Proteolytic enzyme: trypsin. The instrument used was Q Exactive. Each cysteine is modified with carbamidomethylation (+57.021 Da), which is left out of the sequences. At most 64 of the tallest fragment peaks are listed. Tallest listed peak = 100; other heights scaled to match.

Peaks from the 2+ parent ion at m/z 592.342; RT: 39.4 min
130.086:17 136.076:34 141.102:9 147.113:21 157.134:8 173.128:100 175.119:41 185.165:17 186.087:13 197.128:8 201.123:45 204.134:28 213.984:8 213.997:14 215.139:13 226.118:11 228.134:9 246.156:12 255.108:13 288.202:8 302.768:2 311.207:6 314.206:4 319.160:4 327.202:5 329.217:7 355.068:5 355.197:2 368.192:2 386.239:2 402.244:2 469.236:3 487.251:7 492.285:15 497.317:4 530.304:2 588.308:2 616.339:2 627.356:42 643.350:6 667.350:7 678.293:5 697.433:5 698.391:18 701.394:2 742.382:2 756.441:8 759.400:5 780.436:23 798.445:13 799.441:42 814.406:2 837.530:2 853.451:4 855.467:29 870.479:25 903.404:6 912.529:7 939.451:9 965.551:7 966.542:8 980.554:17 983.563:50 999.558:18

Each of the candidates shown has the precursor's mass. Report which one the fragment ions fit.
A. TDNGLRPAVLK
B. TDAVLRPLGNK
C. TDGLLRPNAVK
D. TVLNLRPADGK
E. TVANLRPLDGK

Option D. Per candidate, the matched b and y ions number 1 for A, 1 for B, 1 for C, 13 for D and 8 for E.

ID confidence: very high, 99%
Labelled peaks: 130.086 y1-NH3, 147.113 y1, 173.128 a2, 201.123 b2, 204.134 y2, 228.134 int(LN), 314.206 b3, 319.160 y3, 327.202 int(VLN), 469.236 y5-H2O, 487.251 y5, 492.285 y9++, 497.317 int(LNLR), 643.350 y6, 697.433 b6, 756.441 y7, 853.451 y8-NH3, 870.479 y8, 965.551 y9-H2O, 966.542 y9-NH3, 980.554 b9, 983.563 y9